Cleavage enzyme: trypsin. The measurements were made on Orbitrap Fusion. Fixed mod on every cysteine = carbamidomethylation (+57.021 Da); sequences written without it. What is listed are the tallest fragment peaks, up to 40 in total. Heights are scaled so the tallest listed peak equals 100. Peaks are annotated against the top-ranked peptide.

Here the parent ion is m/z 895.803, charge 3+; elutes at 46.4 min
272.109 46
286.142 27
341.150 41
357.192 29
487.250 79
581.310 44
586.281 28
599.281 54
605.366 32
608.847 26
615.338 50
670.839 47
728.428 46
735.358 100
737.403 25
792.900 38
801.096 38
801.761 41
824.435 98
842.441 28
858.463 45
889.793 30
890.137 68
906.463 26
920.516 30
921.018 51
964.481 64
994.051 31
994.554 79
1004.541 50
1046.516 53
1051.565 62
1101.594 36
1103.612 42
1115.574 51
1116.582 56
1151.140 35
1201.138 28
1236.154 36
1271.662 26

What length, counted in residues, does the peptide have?
24 residues long.

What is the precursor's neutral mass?
Using (m/z − 1.00728) × 3, the mass is 2684.387 Da.

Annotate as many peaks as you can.
y4 487.250
y5 +K 615.338
y6 +L 728.428
y8 +EF 1004.541
y9 +V 1103.612
y10++ +I 608.847
y12++ +QE 737.403
y14++ +EI 858.463
y19++ 1115.574
y22++ +AGL 1236.154
y22+++ 824.435
b3 +DVA 286.142
b13++ 670.839
b14++ +E 735.358
parent-H2O+++ 889.793
parent-NH3+++ 890.137

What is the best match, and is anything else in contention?
1. DVAGLEGAKEEIQEIVEFLKNPEK	99%